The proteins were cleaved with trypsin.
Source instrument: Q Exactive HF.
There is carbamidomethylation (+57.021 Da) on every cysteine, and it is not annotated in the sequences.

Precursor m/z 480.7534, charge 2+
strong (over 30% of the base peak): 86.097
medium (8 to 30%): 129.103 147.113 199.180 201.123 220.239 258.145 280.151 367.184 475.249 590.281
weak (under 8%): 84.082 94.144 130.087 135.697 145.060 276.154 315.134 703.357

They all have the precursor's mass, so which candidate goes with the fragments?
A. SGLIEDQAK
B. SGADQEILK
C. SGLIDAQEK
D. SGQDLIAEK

Choice C (SGLIDAQEK). Count of matched b and y ions: 5 for A, 2 for B, 7 for C and 3 for D.

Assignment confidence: 0.99
Labelled peaks:
86.097	L/I immonium
129.103	y1-H2O
130.087	y1-NH3
145.060	b2
147.113	y1
258.145	b3
276.154	y2
475.249	y4
590.281	y5
703.357	y6